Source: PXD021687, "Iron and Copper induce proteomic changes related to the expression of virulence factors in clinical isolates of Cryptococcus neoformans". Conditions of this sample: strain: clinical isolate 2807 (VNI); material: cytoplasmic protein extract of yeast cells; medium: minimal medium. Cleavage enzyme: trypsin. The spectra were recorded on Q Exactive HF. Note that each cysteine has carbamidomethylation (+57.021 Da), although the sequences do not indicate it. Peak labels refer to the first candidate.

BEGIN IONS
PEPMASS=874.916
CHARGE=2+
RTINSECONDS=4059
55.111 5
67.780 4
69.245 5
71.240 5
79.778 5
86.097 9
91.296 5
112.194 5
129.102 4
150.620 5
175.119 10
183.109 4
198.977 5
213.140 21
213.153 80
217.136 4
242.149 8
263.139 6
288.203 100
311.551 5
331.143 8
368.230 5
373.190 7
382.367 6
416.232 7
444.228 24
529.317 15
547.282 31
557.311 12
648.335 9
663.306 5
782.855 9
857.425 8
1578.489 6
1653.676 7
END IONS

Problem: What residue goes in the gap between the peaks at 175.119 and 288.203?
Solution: That is a gap of 113.084, so it matches leucine or isoleucine (L/I) (residue mass 113.084).

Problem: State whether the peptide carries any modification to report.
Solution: Modifications to report: none.

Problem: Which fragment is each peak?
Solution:
288.203 → y2
547.282 → y5
444.228 → b5
529.317 → a6
557.311 → b6
175.119 → y1
86.097 → imm. L/I
782.855 → y14++
857.425 → b8
242.149 → b3
416.232 → a5
373.190 → b4

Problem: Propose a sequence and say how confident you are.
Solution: ALGMAIYHTEDGSDLR, firm

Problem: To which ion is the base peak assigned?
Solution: m/z 288.203 is identified as y2, representing the last 2 residues (LR), charge 1+.

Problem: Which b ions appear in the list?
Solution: b3, b4, b5, b6 and b8.

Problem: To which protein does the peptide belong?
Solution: Fatty acid synthase subunit beta, fungi type (CNAG_02099, J9VVH4), residues 467 to 482.